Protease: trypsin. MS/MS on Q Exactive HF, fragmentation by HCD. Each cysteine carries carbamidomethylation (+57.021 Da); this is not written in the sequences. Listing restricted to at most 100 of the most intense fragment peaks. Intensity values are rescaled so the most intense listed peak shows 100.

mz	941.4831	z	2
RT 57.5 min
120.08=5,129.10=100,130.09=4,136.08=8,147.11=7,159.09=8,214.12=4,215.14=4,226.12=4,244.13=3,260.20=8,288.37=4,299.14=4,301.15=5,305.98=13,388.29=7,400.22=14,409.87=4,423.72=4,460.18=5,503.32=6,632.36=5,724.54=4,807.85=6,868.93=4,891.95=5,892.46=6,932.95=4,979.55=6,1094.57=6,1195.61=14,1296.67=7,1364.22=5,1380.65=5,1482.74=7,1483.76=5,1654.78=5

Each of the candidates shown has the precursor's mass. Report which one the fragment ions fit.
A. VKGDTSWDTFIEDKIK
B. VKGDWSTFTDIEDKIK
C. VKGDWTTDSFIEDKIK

The answer is C. b and y ion matches: 9 for A, 10 for B and 13 for C.

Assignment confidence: secure
Ion assignments: y1+ = 147.11; y2+ = 260.20; y3+ = 388.29; y4+ = 503.32; y5+ = 632.36; y8+ = 979.55; y9+ = 1094.57; y10+ = 1195.61; y11+ = 1296.67; y12+ = 1482.74; y14+ = 1654.78; y15++ = 891.95; b4+ = 400.22; y1-H2O+ = 129.10; y1-NH3+ = 130.09; int. GDWT = 460.18; imm F = 120.08; imm W = 159.09; y15++ isotope = 892.46